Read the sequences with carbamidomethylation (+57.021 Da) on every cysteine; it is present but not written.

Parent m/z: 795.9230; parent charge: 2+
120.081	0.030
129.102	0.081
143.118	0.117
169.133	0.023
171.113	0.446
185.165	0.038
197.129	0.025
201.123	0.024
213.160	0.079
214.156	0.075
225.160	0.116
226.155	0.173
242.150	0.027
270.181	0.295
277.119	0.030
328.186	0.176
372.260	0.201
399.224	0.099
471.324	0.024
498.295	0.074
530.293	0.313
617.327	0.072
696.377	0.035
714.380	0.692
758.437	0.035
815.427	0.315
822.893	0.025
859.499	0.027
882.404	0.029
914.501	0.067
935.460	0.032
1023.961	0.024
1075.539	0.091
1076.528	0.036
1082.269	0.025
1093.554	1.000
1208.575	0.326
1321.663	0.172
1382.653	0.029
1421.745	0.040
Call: unidentified
Measured neutral mass: 1589.831 Da

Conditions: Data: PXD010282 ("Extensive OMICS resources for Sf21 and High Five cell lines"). The study covers Spodoptera frugiperda and Trichoplusia ni. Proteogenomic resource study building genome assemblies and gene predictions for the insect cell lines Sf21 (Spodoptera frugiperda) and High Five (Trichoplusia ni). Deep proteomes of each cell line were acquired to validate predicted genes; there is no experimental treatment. The sample: strain: High Five; material: cells; extract: tryptic peptides, high pH reversed-phase prefractionated; method: MaxQuant Andromeda peak list, HCD FTMS. The sample was digested using trypsin. Charge deconvolution was applied to those fragments whose charge was readable.